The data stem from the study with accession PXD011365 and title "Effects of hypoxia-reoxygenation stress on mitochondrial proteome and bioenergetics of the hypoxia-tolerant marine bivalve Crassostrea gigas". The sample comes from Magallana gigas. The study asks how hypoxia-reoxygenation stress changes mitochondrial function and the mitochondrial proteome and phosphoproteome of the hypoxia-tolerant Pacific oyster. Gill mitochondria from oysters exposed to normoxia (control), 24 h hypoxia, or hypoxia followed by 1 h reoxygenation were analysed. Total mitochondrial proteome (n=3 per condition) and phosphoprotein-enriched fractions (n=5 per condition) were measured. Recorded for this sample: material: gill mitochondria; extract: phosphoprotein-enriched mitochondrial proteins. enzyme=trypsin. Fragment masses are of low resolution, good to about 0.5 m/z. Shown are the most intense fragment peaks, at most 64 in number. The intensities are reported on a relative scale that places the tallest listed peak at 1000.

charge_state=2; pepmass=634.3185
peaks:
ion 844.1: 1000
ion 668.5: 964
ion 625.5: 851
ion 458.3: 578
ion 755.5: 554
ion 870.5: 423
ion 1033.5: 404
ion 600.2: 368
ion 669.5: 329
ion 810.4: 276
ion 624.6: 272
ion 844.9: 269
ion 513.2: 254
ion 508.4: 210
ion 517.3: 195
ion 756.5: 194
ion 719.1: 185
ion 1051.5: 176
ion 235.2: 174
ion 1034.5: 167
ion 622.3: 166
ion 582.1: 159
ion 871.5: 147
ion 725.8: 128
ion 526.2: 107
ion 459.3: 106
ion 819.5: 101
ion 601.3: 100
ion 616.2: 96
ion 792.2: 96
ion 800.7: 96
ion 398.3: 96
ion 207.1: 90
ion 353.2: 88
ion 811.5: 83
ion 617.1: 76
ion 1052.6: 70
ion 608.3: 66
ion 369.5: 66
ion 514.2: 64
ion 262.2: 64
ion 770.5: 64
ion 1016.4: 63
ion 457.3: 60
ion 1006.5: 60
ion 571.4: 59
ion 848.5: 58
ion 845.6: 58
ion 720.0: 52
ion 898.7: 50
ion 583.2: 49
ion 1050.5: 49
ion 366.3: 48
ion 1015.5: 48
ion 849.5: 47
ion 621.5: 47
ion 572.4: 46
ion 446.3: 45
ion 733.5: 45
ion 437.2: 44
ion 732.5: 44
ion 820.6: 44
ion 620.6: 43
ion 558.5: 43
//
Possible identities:
1) YAYDSPLPVSR (prob. 0.99)
Molecular formula: C58H86N14O18; Cleavages seen: 7 of 10; Observed mass: 1266.622 Da; Residues the ladder does not order: Y1-A2, P8-V9, S10-R11
Assigned peaks:
y6: 668.5
parent-H2O²⁺: 625.5
y4: 458.3
y7: 755.5
y8: 870.5
y9: 1033.5
b5: 600.2
y6+i: 669.5
b7: 810.4
b4: 513.2
y9-H2O²⁺: 508.4
y9²⁺: 517.3
y7+i: 756.5
b2: 235.2
y9+i: 1034.5
y8+i: 871.5
y4+i: 459.3
b5+i: 601.3
b3: 398.3
a2: 207.1
b7+i: 811.5
b4+i: 514.2
y2: 262.2
b9: 1006.5
y5: 571.4
y9-H2O: 1015.5